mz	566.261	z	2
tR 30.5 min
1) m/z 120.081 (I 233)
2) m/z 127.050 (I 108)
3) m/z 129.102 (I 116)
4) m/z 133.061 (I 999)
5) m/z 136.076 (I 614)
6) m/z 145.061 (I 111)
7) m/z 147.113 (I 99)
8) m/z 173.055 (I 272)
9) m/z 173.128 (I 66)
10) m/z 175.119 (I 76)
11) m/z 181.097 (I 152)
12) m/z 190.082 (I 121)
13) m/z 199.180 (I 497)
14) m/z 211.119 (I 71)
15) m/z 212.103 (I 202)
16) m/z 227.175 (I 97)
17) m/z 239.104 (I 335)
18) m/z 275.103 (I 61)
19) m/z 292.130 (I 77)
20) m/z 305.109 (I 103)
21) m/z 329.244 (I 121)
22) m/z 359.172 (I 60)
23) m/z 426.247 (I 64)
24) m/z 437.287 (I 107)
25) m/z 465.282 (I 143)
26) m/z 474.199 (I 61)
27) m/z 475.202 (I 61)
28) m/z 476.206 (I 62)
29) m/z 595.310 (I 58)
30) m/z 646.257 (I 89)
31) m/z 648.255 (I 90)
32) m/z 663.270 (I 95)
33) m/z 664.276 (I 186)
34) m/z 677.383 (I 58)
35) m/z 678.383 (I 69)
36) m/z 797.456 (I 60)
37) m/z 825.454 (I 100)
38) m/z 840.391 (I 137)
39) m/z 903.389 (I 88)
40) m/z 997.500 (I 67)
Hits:
* YQMNFETAK (tentative)
Fragment ions:
immonium Y: 136.076
immonium F: 120.081
y7+: 840.391
y1-H2O+: 129.102
y1+: 147.113
b2+: 292.130
y8-NH3++: 476.206
b2-NH3+: 275.103
y5+: 595.310

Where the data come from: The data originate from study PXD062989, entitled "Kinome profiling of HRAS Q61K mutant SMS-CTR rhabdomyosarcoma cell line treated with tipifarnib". Biological source: Homo sapiens. Sample details: strain: SMS-CTR; material: rhabdomyosarcoma cell line; genotype: HRAS Q61K mutant; extract: multiplexed kinase inhibitor bead enrichment. Proteins were cut into peptides with trypsin. Setup: Q Exactive HF, HCD.